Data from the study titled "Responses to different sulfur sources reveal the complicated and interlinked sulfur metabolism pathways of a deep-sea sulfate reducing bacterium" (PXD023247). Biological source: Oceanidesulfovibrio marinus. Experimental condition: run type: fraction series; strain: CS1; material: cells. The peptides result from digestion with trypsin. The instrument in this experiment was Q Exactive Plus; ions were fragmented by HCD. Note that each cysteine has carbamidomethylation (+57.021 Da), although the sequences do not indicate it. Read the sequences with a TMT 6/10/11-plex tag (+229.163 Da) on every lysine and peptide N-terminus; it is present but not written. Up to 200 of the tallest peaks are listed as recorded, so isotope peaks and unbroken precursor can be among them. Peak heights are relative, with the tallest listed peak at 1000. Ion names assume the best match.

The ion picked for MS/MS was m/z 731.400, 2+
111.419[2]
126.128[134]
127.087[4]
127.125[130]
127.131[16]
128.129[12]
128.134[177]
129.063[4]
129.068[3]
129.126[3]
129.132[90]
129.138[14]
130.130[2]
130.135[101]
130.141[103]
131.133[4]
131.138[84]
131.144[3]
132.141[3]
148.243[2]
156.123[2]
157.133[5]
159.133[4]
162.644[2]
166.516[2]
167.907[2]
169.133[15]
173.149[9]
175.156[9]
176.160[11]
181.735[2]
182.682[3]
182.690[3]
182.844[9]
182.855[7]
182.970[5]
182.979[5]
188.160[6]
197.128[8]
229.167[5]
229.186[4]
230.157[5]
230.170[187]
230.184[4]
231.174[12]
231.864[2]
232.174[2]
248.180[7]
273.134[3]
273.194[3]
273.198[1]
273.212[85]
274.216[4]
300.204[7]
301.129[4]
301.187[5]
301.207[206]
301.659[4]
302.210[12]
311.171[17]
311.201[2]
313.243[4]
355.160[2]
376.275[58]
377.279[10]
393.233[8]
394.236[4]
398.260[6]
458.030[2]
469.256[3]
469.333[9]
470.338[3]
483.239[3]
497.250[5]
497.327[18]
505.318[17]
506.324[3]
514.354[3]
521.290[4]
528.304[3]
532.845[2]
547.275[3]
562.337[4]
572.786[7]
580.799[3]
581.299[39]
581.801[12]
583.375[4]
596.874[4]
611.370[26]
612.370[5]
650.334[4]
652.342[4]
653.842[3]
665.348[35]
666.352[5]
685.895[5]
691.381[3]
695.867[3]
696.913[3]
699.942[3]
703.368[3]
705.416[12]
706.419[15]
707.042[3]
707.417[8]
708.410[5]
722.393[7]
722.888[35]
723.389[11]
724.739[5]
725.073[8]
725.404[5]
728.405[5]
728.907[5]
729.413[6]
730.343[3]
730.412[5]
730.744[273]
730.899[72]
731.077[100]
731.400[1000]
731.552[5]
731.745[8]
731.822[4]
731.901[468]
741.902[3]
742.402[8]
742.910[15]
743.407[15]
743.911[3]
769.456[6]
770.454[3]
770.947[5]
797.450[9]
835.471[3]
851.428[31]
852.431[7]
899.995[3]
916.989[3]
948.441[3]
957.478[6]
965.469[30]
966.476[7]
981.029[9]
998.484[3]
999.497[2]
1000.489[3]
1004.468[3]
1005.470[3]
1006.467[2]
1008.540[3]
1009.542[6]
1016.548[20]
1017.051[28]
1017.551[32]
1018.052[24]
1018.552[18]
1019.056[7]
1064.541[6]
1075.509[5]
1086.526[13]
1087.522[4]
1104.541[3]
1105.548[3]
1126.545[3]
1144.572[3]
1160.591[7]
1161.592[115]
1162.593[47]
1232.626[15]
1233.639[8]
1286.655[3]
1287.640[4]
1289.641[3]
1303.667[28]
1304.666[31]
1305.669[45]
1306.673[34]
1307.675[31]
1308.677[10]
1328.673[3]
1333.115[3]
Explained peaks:
* 376.275 = y1
* 505.318 = y2
* 665.348 = y3
* 851.428 = y4
* 965.469 = y5
* 483.239 = y5++
* 1064.541 = y6
* 1161.592 = y7
* 581.299 = y7++
* 301.207 = b1
* 398.260 = b2
* 497.327 = b3
* 611.370 = b4
* 797.450 = b5
* 957.478 = b6
* 1086.526 = b7
* 948.441 = y5-NH3
* 1144.572 = y7-NH3
* 572.786 = y7-NH3++
* 273.212 = a1
* 469.333 = a3
* 583.375 = a4
* 769.456 = a5
* 722.393 = parent-H2O++
* 722.888 = parent-NH3++
* 731.400 = parent++
* 169.133 = PV-CO internal
* 197.128 = PV internal
* 273.134 = NW-CO internal
* 301.129 = NW internal
* 311.171 = PVN internal
* 497.250 = PVNW internal
* 230.170 = tag ion
* 126.128 = reporter
* 127.125 = reporter
* 127.131 = reporter
* 128.129 = reporter
* 128.134 = reporter
* 129.126 = reporter
* 129.132 = reporter
* 129.138 = reporter
* 130.130 = reporter
* 130.135 = reporter
* 130.141 = reporter
* 131.133 = reporter
* 131.138 = reporter
* 131.144 = reporter
* 132.141 = reporter 13C
* 231.174 = tag ion 13C
* 274.216 = a1 13C
* 302.210 = b1 13C
* 377.279 = y1 13C
* 470.338 = a3 13C
* 506.324 = y2 13C
* 581.801 = y7++ 13C
* 612.370 = b4 13C
* 666.352 = y3 13C
* 723.389 = parent-NH3++ 13C
* 770.454 = a5 13C
* 852.431 = y4 13C
* 966.476 = y5 13C
* 1087.522 = b7 13C
* 1162.593 = y7 13C
Peptide: APVNWCEK, high, 99%
Elemental formula: C60[13C]8H106N14[15N]2O17S; Calculated mass: 1460.7852 Da; Cleavages seen: 7 of 7; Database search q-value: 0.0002; Protein: Leucine--tRNA ligase (leuS, A0ABX6NDF9); Residues: 153-160